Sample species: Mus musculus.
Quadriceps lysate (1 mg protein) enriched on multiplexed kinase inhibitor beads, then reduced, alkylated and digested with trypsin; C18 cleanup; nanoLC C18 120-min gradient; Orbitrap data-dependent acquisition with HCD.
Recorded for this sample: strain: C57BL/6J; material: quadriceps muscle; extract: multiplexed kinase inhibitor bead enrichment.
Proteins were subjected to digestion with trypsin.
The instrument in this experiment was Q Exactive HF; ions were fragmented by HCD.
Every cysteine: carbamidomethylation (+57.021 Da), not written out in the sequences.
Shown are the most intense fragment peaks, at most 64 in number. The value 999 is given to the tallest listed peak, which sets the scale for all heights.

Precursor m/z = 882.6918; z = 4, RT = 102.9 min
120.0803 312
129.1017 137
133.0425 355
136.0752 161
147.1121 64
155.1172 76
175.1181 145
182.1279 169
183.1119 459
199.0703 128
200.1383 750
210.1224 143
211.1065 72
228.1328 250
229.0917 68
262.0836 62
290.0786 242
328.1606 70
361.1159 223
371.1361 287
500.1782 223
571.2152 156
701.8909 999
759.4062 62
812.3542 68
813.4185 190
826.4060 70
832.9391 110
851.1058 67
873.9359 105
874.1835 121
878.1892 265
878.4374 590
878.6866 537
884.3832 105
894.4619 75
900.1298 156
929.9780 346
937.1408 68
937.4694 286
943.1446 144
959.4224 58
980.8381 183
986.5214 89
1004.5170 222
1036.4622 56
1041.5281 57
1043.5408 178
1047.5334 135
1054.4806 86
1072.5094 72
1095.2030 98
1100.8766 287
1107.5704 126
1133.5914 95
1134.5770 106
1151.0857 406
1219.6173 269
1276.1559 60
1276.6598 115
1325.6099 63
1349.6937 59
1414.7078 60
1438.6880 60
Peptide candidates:
* QVCEALEFLHSQNIGHFDIRPENIIYQTR (0.99)
Chemical formula: C156H239N45O47S
Precursor mass error: -1.0 ppm
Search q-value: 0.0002
Protein: Titin (Ttn, A2ASS6)
Location: 33143-33171
Order taken from the database: Q1-V2, G15-H16, I19-R20, P21-T28
Peaks accounted for:
120.0803 312 imm(F)
129.1017 137 ?
133.0425 355 imm(C(cam))
136.0752 161 imm(Y)
147.1121 64 ?
155.1172 76 ?
175.1181 145 y1
182.1279 169 ?
183.1119 459 ?
199.0703 128 ?
200.1383 750 a2
210.1224 143 b2-H2O
211.1065 72 b2-NH3
228.1328 250 b2
229.0917 68 ?
262.0836 62 int(CE-CO)
290.0786 242 int(CE)
328.1606 70 ?
361.1159 223 int(CEA)
371.1361 287 b3-NH3
500.1782 223 b4-NH3
571.2152 156 b5-NH3
701.8909 999 y11(2+)
759.4062 62 y12(2+)
812.3542 68 b7-H2O
813.4185 190 y20(3+)
826.4060 70 ?
832.9391 110 y13(2+)
851.1058 67 y21(3+)
873.9359 105 ?
874.1835 121 ?
878.1892 265 precursor-H2O(4+)
878.4374 590 precursor-NH3(4+)
878.6866 537 precursor-NH3(4+)+i
884.3832 105 ?
894.4619 75 ?
900.1298 156 y22(3+)
929.9780 346 y15(2+)
937.1408 68 ?
937.4694 286 ?
943.1446 144 y23(3+)
959.4224 58 b8-H2O
980.8381 183 y24(3+)
986.5214 89 y16(2+)
1004.5170 222 y25(3+)
1036.4622 56 ?
1041.5281 57 ?
1043.5408 178 y17(2+)
1047.5334 135 y26(3+)
1054.4806 86 b18-H2O(2+)
1072.5094 72 b9-H2O
1095.2030 98 ?
1100.8766 287 y27(3+)
1107.5704 126 y18(2+)
1133.5914 95 y9
1134.5770 106 ?
1151.0857 406 y19(2+)
1219.6173 269 y20(2+)
1276.1559 60 y21(2+)
1276.6598 115 y21(2+)+i
1325.6099 63 ?
1349.6937 59 y22(2+)
1414.7078 60 ?
1438.6880 60 ?